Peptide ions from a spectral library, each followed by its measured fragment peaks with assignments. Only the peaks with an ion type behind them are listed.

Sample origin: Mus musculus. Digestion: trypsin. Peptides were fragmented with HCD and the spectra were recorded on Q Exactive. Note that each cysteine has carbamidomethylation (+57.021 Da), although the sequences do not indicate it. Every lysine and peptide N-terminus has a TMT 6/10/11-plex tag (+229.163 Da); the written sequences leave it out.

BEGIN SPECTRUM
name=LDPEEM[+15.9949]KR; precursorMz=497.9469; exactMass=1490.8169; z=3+
#peak_mz | RA | label
102.06 | 6 | imm E
175.12 | 16 | y1+
230.17 | 37 | intact tag
266.69 | 5 | y2++
315.26 | 7 | a1+
343.25 | 16 | b1+
458.28 | 98 | b2+
476.61 | 20 | prec-CH4SO+++
485.78 | 100 | y6-CH4SO++
517.78 | 4 | y6++
555.33 | 4 | b3+
656.38 | 4 | a4+
684.38 | 7 | b4+
813.42 | 8 | b5+
END SPECTRUM
Probability: 0.99

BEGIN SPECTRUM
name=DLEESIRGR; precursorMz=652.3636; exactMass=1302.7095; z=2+
#peak_mz | RA | label
112.09 | 7 | imm R-NH3
158.09 | 7 | y1-NH3+
175.12 | 27 | y1+
230.17 | 100 | intact tag
232.14 | 10 | y2+
345.20 | 30 | b1+
458.28 | 11 | b2+
480.27 | 11 | y8++
587.32 | 14 | b3+
643.35 | 7 | prec-H2O++
643.85 | 26 | prec-NH3++
716.37 | 12 | b4+
803.40 | 10 | b5+
END SPECTRUM
Probability: 0.99

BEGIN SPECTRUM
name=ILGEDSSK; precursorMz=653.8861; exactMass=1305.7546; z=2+
#peak_mz | RA | label
102.06 | 1 | imm E
230.17 | 100 | intact tag
315.26 | 23 | a1+
343.25 | 30 | b1+
376.28 | 15 | y1+
456.34 | 6 | b2+
463.31 | 5 | y2+
513.36 | 4 | b3+
550.34 | 23 | y3+
642.40 | 4 | b4+
644.88 | 1 | prec-H2O++
665.37 | 5 | y4+
757.43 | 10 | b5+
851.43 | 8 | y6+
964.51 | 10 | y7+
END SPECTRUM
Probability: 0.99